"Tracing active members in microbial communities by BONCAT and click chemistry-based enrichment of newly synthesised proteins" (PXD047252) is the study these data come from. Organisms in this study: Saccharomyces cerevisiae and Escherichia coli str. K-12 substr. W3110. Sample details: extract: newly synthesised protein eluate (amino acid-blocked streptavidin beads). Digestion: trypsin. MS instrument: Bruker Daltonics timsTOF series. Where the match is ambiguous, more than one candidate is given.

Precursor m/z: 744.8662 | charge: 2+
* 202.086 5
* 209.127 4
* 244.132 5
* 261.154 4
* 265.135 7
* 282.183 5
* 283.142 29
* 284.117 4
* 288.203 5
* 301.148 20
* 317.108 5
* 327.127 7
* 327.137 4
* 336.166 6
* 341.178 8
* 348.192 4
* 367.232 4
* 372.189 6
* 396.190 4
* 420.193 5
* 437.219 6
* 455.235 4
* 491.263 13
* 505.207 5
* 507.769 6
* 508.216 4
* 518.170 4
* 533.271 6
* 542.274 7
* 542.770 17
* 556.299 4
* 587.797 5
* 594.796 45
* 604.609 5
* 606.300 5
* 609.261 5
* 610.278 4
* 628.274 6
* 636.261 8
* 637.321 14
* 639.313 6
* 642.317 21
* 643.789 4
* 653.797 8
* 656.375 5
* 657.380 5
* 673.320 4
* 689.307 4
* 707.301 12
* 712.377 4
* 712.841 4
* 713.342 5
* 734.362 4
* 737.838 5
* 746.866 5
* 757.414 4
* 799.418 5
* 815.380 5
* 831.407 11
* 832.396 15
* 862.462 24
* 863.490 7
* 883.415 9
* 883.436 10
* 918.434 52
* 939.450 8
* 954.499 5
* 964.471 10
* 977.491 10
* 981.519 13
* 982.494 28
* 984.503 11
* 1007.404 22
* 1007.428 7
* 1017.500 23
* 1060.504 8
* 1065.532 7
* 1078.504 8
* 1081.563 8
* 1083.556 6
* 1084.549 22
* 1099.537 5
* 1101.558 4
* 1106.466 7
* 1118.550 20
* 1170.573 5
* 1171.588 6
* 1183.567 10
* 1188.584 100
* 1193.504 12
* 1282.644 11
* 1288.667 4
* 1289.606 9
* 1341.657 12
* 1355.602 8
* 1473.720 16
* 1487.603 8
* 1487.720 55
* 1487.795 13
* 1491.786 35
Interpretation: NSVPNDPKSPFVTS
Estimated probability: 0.99
Mods: none
Elemental formula: C65H101N17O23
Theoretical neutral mass: 1487.7256 Da
Precursor error: -5.2 ppm
Intensity explained: 29%
Backbone bonds with an ion: 7 of 13
Protein: Serine hydroxymethyltransferase (glyA, Q8XA55)
Stretches of unproven order: N1-V3, P4-N5, P7-K8, P10-F11, T13-S14
Annotated peaks:
y11	1188.584
y11++	594.796
b3-H2O	283.142
y8	862.462
b3	301.148
y6	637.321
b7-NH3	707.301
b12	1282.644
b11	1183.567
y9	977.491
b9	939.450
int DPK	341.178
int PND	327.127
y11-H2O	1170.573
b6-H2O	609.261
int PKSPFV	656.375
int FVT	348.192